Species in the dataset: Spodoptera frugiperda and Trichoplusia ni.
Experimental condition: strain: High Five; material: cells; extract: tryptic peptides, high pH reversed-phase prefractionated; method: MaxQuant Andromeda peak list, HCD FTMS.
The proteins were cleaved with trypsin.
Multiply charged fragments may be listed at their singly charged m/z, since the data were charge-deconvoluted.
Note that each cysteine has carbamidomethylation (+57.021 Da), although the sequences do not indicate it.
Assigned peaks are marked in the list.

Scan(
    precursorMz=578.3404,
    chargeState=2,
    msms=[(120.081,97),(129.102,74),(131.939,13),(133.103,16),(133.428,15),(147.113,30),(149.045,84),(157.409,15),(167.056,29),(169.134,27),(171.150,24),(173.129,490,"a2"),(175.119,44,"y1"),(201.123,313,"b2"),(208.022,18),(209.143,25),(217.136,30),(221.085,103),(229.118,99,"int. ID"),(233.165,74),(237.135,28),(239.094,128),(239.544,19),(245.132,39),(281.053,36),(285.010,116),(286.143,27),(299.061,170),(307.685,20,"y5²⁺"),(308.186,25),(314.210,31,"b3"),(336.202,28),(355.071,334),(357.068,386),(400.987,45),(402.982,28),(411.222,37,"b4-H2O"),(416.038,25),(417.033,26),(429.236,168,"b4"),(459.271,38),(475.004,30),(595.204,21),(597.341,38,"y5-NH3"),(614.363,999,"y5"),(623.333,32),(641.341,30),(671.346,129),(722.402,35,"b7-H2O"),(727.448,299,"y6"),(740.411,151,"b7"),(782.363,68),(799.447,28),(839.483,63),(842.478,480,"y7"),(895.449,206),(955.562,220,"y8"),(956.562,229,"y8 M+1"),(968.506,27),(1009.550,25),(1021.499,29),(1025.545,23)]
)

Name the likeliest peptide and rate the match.
SIIDIPTIQR 99%

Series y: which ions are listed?
y1, y5, y6, y7 and y8.